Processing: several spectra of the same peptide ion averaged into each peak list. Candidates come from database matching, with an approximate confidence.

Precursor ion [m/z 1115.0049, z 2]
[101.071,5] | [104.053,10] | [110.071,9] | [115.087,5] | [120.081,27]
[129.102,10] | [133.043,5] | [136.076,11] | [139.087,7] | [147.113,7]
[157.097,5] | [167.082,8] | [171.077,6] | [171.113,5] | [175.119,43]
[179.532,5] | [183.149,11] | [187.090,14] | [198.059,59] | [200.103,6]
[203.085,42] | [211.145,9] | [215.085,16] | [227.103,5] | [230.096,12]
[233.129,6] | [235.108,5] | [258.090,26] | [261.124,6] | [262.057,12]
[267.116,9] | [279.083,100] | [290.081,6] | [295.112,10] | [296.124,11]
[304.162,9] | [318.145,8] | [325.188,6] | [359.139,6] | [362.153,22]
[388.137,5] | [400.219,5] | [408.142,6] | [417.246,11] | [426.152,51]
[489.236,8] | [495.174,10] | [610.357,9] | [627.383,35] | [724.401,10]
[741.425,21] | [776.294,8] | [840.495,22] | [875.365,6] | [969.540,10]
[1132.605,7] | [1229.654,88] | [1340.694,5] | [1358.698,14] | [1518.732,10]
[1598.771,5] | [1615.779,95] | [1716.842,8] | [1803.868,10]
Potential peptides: {"MM(+15.99)FSTPC(+57.02)EPYEVNPILER": "uncertain", "M(+15.99)MFSTPC(+57.02)EPYEVNPILER": "uncertain"}
Species: Escherichia coli
Peak annotations (first sequence):
ion	m/z
imm M	104.053
imm F	120.081
imm C(cam)	133.043
imm Y	136.076
y1	175.119
int PI-CO	183.149
int PI	211.145
b2-CH4SO	215.085
int EP	227.103
int PC(+57.02)-CO	230.096
int PY-CO	233.129
int FS	235.108
int PC(+57.02)	258.090
int PY	261.124
int M(+15.99)F-CO	267.116
b2	279.083
int C(+57.02)E	290.081
int M(+15.99)F	295.112
y2	304.162
int NPI	325.188
int TPC(+57.02)	359.139
b3-CH4SO	362.153
y3-NH3	400.219
b3-H2O	408.142
y3	417.246
b3	426.152
int PYEV	489.236
b4-H2O	495.174
y5-NH3	610.357
y5	627.383
y6-NH3	724.401
y6	741.425
int PC(+57.02)EPYE	776.294
y7	840.495
y8	969.540
y9	1132.605
y10	1229.654
y11-H2O	1340.694
y11	1358.698
y12	1518.732
y13	1615.779
y14	1716.842
y15	1803.868

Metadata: Source species: Escherichia coli. Fragmentation: HCD.